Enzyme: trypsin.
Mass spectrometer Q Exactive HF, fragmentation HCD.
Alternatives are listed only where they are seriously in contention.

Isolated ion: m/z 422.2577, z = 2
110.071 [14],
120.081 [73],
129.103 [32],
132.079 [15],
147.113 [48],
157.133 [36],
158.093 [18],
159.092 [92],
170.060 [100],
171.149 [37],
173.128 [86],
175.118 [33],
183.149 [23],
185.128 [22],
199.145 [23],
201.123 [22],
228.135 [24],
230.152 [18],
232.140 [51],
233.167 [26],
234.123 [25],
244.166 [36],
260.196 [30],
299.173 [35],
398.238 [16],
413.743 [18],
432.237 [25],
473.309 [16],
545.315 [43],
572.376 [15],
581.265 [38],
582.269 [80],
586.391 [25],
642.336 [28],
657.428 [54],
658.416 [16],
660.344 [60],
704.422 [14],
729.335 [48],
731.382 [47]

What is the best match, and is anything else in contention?
1. WAVQVIK (0.99)

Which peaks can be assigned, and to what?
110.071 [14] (unknown),
120.081 [73] (unknown),
129.103 [32] (y1-18),
132.079 [15] (unknown),
147.113 [48] (y1),
157.133 [36] (unknown),
158.093 [18] (unknown),
159.092 [92] (imm. W),
170.060 [100] (unknown),
171.149 [37] (unknown),
173.128 [86] (unknown),
175.118 [33] (unknown),
183.149 [23] (unknown),
185.128 [22] (unknown),
199.145 [23] (unknown),
201.123 [22] (unknown),
228.135 [24] (unknown),
230.152 [18] (unknown),
232.140 [51] (unknown),
233.167 [26] (unknown),
234.123 [25] (unknown),
244.166 [36] (y4(2+)),
260.196 [30] (y2),
299.173 [35] (AVQ internal),
398.238 [16] (AVQV internal),
413.743 [18] (precursor-17(2+)),
432.237 [25] (unknown),
473.309 [16] (unknown),
545.315 [43] (unknown),
572.376 [15] (unknown),
581.265 [38] (unknown),
582.269 [80] (unknown),
586.391 [25] (y5),
642.336 [28] (unknown),
657.428 [54] (y6),
658.416 [16] (unknown),
660.344 [60] (unknown),
704.422 [14] (unknown),
729.335 [48] (unknown),
731.382 [47] (unknown)

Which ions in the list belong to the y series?
y1, y2, y4, y5 and y6.

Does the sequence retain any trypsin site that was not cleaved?
No, none.

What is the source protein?
Flavin-containing monooxygenase 3 (FMO3, Q8HYJ9), residues 388 to 394.

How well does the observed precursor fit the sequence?
Error in ppm: -0.7 (calculated m/z 422.2580).